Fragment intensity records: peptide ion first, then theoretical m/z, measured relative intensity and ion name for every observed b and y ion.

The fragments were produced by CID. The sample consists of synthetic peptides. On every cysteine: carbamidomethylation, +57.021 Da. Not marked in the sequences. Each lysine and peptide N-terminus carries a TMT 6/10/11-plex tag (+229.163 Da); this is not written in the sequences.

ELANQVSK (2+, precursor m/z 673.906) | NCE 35
'376.276': 100 (y(1));
'463.308': 47 (y(2));
'359.213': 41 (b(1));
'804.478': 38 (y(5));
'875.515': 36 (y(6));
'884.504': 35 (b(6));
'657.377': 34 (b(4));
'988.599': 34 (y(7));
'543.334': 32 (b(3));
'785.435': 31 (b(5));
'562.376': 30 (y(3));
'472.297': 25 (b(2));
'971.536': 25 (b(7));
'690.435': 12 (y(4));
'494.803': 2 (y(7)^2)

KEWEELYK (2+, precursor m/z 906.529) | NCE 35
'1096.588': 100 (y(6));
'716.471': 91 (b(2));
'1160.635': 87 (b(5));
'1436.783': 79 (b(7));
'652.423': 71 (y(3));
'1225.630': 70 (y(7));
'376.276': 64 (y(1));
'1273.719': 63 (b(6));
'781.466': 60 (y(4));
'587.428': 57 (b(1));
'1031.593': 55 (b(4));
'539.339': 50 (y(2));
'580.821': 21 (b(5)^2);
'637.363': 21 (b(6)^2);
'718.895': 14 (b(7)^2);
'516.300': 9 (b(4)^2);
'910.508': 7 (y(5));
'548.797': 3 (y(6)^2);
'613.319': 2 (y(7)^2);
'902.550': 1 (b(3))

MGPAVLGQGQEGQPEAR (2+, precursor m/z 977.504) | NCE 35
'657.331': 100 (y(6));
'1156.534': 84 (y(11));
'1269.618': 78 (y(12));
'685.390': 68 (b(5));
'798.474': 52 (b(6));
'1593.798': 50 (y(16));
'1482.757': 49 (b(13));
'1297.677': 41 (b(11));
'586.322': 38 (b(4));
'472.251': 26 (y(4));
'1536.776': 25 (y(15));
'1708.853': 18 (b(15));
'855.496': 17 (b(7));
'1368.687': 17 (y(13));
'361.211': 16 (b(1));
'1168.635': 16 (b(10));
'418.232': 14 (b(2));
'786.374': 12 (y(7));
'983.555': 11 (b(8));
'1040.576': 8 (b(9));
'1099.513': 8 (y(10));
'1779.890': 8 (b(16));
'914.433': 7 (y(8));
'1354.699': 7 (b(12));
'684.847': 4 (y(13)^2);
'768.892': 4 (y(15)^2);
'797.403': 4 (y(16)^2);
'515.285': 3 (b(3));
'971.454': 3 (y(9));
'600.310': 2 (y(5));
'1439.724': 2 (y(14))

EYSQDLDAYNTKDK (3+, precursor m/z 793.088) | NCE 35
'649.379': 100 (y(7)^2);
'763.435': 48 (y(9)^2);
'1080.505': 36 (b(7));
'376.276': 33 (y(1));
'852.394': 33 (b(5));
'359.213': 10 (b(1));
'532.329': 9 (y(5)^2);
'613.861': 8 (y(6)^2);
'706.893': 8 (y(8)^2);
'475.308': 7 (y(4)^2);
'522.276': 7 (b(2));
'943.980': 7 (b(12)^2);
'1063.651': 7 (y(5));
'1151.542': 7 (b(8));
'737.367': 6 (b(4));
'928.494': 6 (y(12)^2);
'491.303': 4 (y(2));
'820.948': 4 (y(10)^2);
'949.608': 4 (y(4));
'609.308': 3 (b(3));
'848.561': 3 (y(3));
'884.978': 2 (y(11)^2);
'965.478': 2 (b(6));
'1297.752': 2 (y(7));
'424.784': 1 (y(3)^2);
'1226.714': 1 (y(6));
'1314.605': 1 (b(9));
'1428.648': 1 (b(10))

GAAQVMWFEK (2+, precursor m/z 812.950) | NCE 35
'969.507': 100 (y(5));
'557.324': 86 (b(4));
'787.433': 79 (b(6));
'656.393': 74 (b(5));
'652.387': 67 (y(3));
'838.466': 66 (y(4));
'376.276': 47 (y(1));
'973.513': 41 (b(7));
'1068.575': 41 (y(6));
'1249.624': 40 (b(9));
'505.318': 34 (y(2));
'1267.671': 32 (y(8));
'429.266': 24 (b(3));
'1120.581': 24 (b(8));
'1196.634': 22 (y(7));
'358.229': 20 (b(2));
'287.192': 12 (b(1));
'1338.708': 6 (y(9))